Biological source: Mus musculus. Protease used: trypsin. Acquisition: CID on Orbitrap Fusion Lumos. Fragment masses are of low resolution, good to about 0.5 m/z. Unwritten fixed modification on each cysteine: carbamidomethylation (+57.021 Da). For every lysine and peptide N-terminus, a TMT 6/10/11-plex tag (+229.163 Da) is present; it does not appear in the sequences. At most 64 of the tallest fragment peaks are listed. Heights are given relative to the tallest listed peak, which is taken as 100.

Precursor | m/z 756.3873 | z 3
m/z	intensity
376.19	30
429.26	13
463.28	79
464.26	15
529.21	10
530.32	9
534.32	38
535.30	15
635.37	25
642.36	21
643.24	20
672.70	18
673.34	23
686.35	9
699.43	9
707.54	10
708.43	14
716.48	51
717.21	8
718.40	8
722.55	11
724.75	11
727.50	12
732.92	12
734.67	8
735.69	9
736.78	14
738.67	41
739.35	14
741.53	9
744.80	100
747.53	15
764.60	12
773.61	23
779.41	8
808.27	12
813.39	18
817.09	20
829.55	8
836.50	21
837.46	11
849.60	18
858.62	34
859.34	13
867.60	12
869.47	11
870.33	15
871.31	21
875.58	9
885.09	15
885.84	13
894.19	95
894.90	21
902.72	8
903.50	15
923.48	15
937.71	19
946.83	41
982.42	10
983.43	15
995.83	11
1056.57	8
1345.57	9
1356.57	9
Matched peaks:
376.19 y1
463.28 y2
534.32 y3
635.37 y4
779.41 y6
836.50 y7
923.48 y8
699.43 b5
813.39 b6
716.48 b12++
744.80 b13++
773.61 b14++
817.09 b15++
867.60 b16++
946.83 b18++
707.54 b12-H2O++
858.62 b16-H2O++
894.19 b17-H2O++
464.26 y2 13C
535.30 y3 13C
837.46 y7 13C
Peptide: AGLDLNSSDNQSGGSTASK, 99%
Modified residues: only the fixed ones
Chemical formula: C86[13C]8H157N25[15N]2O37
Mass error: -1.9 ppm
Share of listed intensity explained: 54%
Cleavages seen: 10 of 18
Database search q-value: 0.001
Organism: Mus musculus
Observed mass: 2266.140 Da
Specificity: one end was not made by the enzyme
Stretches of unproven order: A1-L5, S7-Q11